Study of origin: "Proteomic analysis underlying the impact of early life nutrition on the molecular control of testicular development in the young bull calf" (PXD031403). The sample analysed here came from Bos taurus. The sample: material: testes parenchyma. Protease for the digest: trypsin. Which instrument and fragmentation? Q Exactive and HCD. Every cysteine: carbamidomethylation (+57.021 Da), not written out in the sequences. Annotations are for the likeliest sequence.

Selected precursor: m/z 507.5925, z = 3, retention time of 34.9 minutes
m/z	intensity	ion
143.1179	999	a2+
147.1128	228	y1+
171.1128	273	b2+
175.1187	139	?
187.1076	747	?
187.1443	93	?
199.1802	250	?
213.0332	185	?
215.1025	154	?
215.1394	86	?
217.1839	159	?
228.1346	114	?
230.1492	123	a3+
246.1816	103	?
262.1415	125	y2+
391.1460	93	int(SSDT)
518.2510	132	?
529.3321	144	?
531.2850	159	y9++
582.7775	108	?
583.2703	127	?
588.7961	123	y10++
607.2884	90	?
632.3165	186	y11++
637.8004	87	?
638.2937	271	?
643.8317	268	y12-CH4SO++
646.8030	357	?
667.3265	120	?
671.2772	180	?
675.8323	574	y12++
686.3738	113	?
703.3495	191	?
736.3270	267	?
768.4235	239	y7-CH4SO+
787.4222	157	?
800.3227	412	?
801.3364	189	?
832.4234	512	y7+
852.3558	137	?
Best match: GLSSDTKPM(ox)VNLDK, secure
PTMs: oxidation on M9
Elemental formula: C63H109N17O24S
Theoretical neutral mass: 1519.7552 Da
Mass error: +0.3 ppm
Bonds covered: 7 of 13
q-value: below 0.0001